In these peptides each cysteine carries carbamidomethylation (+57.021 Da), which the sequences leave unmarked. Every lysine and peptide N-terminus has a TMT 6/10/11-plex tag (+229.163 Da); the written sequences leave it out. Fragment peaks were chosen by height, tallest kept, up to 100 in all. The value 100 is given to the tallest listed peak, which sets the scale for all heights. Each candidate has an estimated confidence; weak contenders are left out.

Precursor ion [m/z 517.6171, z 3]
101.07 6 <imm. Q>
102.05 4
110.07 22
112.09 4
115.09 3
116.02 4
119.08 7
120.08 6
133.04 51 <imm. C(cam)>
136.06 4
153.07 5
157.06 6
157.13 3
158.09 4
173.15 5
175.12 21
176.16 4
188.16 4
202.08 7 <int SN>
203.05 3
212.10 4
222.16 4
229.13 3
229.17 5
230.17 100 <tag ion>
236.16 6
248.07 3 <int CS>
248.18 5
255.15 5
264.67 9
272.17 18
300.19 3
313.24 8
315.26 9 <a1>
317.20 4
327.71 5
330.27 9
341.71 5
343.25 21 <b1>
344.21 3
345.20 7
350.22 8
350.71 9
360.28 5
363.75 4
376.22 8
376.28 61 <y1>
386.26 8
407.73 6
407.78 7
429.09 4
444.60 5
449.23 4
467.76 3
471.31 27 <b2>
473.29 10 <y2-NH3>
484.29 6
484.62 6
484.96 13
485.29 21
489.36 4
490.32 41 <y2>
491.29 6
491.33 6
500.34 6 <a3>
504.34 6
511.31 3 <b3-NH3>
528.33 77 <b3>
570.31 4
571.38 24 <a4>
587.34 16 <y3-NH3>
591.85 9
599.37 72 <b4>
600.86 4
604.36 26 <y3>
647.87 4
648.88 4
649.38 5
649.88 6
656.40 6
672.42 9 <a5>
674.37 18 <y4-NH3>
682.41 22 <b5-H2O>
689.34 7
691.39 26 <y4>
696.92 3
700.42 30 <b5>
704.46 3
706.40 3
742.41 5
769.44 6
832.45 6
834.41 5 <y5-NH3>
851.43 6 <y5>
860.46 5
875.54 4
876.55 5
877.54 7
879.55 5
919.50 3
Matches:
1) LQGATCSNNK [high]
Modified residues: only the fixed ones
Error: +0.4 ppm
Share of listed intensity explained: 60%
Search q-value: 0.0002
Protein match: Cytoplasmic dynein 1 heavy chain 1 (Dync1h1, P38650)
Residues: 4563-4572
Organism: Rattus norvegicus
Precursor neutral mass: 1549.829 Da

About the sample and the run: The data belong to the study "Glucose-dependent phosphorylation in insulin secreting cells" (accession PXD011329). Species of origin: Rattus norvegicus. The study asks how glucose stimulation changes protein phosphorylation and kinase activity over time in insulin-secreting rat beta-cells. INS-1E cells were exposed to high glucose (16.7 mM) or kept at low glucose (2.5 mM) for 5, 30 and 60 min. Samples were TMT10plex-multiplexed, so each run holds several conditions, and both phospho-enriched and non-enriched fractions were analysed. Conditions of this sample: strain: INS-1E; material: cell lysate; medium: Krebs-Ringer bicarbonate HEPES buffer; extract: TiO2 phosphopeptide-enriched; multiplexed conditions: high glucose 16.7 mM and low glucose 2.5 mM at 5, 30 and 60 min. Peptides were generated by digestion with trypsin. Instrument = LTQ Orbitrap Elite.